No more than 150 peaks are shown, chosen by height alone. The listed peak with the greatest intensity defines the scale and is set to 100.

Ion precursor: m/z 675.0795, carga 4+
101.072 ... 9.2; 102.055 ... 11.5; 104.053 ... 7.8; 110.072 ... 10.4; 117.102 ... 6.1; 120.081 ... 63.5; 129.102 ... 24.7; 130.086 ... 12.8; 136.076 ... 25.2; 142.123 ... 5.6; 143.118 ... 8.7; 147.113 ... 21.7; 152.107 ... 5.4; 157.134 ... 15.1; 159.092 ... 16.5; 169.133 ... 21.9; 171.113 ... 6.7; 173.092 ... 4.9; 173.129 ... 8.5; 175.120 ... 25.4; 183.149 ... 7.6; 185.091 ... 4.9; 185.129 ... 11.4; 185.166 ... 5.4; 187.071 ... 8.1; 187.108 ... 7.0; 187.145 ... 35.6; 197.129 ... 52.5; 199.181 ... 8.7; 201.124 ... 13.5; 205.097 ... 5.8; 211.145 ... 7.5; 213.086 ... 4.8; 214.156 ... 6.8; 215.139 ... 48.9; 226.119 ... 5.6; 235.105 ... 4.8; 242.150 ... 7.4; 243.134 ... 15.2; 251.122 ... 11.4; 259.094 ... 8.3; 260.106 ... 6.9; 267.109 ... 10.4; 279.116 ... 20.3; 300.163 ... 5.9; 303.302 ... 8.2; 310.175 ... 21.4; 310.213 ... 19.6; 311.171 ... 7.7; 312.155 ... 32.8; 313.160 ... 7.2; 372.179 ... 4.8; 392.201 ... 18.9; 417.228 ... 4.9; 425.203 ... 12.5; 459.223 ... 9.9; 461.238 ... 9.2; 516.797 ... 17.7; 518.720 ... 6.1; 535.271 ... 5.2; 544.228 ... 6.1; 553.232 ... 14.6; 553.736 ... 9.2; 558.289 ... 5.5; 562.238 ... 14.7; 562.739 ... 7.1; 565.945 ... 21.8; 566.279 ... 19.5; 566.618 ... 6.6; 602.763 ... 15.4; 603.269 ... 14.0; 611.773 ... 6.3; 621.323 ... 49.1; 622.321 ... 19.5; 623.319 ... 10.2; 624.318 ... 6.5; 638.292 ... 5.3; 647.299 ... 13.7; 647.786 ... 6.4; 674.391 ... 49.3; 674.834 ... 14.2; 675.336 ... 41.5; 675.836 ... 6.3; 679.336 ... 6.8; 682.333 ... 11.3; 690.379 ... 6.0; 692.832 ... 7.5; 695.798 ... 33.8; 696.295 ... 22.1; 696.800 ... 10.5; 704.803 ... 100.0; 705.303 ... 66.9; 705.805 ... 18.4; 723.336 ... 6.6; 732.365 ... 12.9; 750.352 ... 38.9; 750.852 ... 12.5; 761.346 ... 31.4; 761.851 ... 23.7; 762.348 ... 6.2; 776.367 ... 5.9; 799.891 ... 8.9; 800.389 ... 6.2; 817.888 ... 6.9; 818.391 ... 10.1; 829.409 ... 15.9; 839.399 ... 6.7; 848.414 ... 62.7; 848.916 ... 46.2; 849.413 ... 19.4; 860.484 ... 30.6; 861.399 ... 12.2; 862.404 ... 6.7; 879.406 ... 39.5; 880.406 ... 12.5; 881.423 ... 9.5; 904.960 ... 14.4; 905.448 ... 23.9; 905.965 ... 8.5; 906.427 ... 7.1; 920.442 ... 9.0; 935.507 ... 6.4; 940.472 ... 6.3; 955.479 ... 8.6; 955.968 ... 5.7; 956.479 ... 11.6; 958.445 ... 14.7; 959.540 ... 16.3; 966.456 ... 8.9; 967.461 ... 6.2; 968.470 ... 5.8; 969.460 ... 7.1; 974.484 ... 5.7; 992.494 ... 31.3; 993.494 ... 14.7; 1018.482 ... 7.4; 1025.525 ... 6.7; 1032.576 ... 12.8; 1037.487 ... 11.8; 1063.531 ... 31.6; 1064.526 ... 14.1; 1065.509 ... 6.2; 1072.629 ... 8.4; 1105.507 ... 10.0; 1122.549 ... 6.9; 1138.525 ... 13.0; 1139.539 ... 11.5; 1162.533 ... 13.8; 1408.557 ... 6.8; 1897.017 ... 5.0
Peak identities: 147.113 (y1 +K), 310.175 (y2 +Y), 425.203 (y3 +D), 621.323 (y5 +PV), 879.406 (y7 +EE), 992.494 (y8 +L), 1063.531 (y9 +A), 267.109 (b2 +EH), 518.720 (b9^2+), 562.238 (b10^2+ +S), 611.773 (b11^2+ +V), 704.803 (b13^2+ +AD), 761.346 (b14^2+ +L), 817.888 (b15^2+ +L), 129.102 (y1-H2O), 130.086 (y1-NH3), 732.365 (y6-H2O), 861.399 (y7-H2O), 553.232 (b10-H2O^2+), 602.763 (b11-H2O^2+), 638.292 (b12-H2O^2+), 695.798 (b13-H2O^2+), 102.055 (a1), 312.155 (internal-PVD), 372.179 (internal-LEE), 110.072 (immonium H), 136.076 (immonium Y), 313.160 (internal-PVD isotope), 553.736 (b10-H2O^2+ isotope), 562.739 (b10^2+ isotope), 603.269 (b11-H2O^2+ isotope), 622.321 (y5 isotope), 623.319 (y5 2nd isotope), 624.318 (y5 3rd isotope), 696.295 (b13-H2O^2+ isotope), 696.800 (b13-H2O^2+ 2nd isotope), 705.303 (b13^2+ isotope), 705.805 (b13^2+ 2nd isotope), 761.851 (b14^2+ isotope), 762.348 (b14^2+ 2nd isotope), 818.391 (b15^2+ isotope), 862.404 (y7-H2O isotope), 880.406 (y7 isotope), 993.494 (y8 isotope), 1064.526 (y9 isotope)
What it could be:
- EHSSEHVTESVADLLALEEPVDYK [high, 99%]
Modified residues: none
Calculated mass: 2696.2817 Da
Precursor mass error: +2.7 ppm
Intensity explained: 39%
From protein: Sodium-dependent neutral amino acid transporter SLC6A17 (SLC6A17, Q9H1V8)
Likely also present: ITLPVDFVTADKFDENAK [z=3] - 215.139 (b2), 461.238 (y4), 723.336 (y6), 966.456 (y8), 1037.487 (y9)

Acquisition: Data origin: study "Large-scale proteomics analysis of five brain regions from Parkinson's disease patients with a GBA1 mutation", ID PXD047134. The sample derives from Homo sapiens. Conditions of this sample: material: brain tissue; clinical group: control. Digested with trypsin. Instrument = Q Exactive HF; fragmentation = HCD.